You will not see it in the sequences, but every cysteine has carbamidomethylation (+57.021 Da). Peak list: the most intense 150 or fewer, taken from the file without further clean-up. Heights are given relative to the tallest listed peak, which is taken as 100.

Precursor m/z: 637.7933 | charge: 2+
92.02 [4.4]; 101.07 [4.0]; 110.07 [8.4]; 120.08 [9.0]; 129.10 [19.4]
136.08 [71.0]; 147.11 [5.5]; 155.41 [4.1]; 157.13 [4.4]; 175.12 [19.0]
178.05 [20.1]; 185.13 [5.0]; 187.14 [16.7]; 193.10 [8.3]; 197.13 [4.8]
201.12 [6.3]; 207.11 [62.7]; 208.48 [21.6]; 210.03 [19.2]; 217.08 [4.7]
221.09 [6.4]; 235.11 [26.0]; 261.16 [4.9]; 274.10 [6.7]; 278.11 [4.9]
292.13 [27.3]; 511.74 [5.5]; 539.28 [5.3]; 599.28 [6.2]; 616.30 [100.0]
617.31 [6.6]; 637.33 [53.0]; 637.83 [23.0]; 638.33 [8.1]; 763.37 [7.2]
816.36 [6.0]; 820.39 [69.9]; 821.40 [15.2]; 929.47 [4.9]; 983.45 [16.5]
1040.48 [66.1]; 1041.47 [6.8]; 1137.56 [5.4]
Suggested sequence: AYGYGFPSAGER (confidence 0.99)
Mods: none | Chemical formula: C58H79N15O18 | Mass error: -0.6 ppm | Matched intensity: 66% | Bonds covered: 6 of 11 | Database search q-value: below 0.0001 | Source protein: Luciferase-like domain-containing protein (RAM_08170, A0A9R0U6Z2) | Organism: Amycolatopsis mediterranei | Neutral mass: 1273.572 Da | Stretches of unproven order: A1-Y2, P7-E11
Labelled peaks: 175.12 -> y1, 616.30 -> y6, 763.37 -> y7, 820.39 -> y8, 983.45 -> y9, 1040.48 -> y10, 235.11 -> b2, 292.13 -> b3, 599.28 -> y6-17, 511.74 -> y10-18^2, 207.11 -> a2, 193.10 -> internal YG-28, 221.09 -> internal YG, 278.11 -> internal GYG, 120.08 -> imm F, 136.08 -> imm Y, 617.31 -> y6 iso1, 821.40 -> y8 iso1

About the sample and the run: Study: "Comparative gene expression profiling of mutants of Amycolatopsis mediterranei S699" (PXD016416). The sample derives from Amycolatopsis mediterranei S699. Sample details: material: cells. Digestion: trypsin. Note that the instrument was Q Exactive.